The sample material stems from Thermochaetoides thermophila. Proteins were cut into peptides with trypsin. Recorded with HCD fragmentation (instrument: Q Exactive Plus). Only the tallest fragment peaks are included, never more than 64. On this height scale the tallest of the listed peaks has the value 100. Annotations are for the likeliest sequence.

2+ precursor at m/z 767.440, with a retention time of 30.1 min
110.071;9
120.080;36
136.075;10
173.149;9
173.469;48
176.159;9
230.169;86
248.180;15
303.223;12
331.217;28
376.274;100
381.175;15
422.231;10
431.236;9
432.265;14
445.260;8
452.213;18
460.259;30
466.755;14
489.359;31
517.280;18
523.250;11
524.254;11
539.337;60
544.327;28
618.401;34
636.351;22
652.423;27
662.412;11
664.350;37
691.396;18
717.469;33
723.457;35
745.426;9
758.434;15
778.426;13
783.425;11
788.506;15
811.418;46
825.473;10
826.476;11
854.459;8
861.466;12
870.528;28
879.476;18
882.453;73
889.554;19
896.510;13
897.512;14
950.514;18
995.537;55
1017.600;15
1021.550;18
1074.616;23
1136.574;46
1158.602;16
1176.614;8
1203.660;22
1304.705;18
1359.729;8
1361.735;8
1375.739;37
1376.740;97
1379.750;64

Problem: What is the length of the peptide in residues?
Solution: The peptide is 9 residues long.

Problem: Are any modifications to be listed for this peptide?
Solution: Yes, it is modified: a TMT 6/10/11-plex tag on the N-terminus and a TMT 6/10/11-plex tag on K9.

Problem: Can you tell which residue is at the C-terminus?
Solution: Lysine, symbol K.

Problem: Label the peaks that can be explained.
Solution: 376.274 y1+, 539.337 y2+, 652.423 y3+, 723.457 y4+, 870.528 y5+, 1017.600 y6+, 1074.616 y7+, 1203.660 y8+, 331.217 b1+, 460.259 b2+, 517.280 b3+, 664.350 b4+, 811.418 b5+, 882.453 b6+, 995.537 b7+, 1158.602 b8+, 303.223 a1+, 432.265 a2+, 636.351 a4+, 783.425 a5+, 854.459 a6+, 758.434 precursor-H2O++, 120.080 immonium F, 136.075 immonium Y, 230.169 whole tag

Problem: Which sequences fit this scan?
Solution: (tmt)-TEGFFAIYK(tmt)
How sure: 99%

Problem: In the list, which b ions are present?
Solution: b1, b2, b3, b4, b5, b6, b7 and b8.

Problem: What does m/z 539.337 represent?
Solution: m/z 539.337 represents y2+, namely the last 2 residues (YK), charge 1+.

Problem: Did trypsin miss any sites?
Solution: None were missed.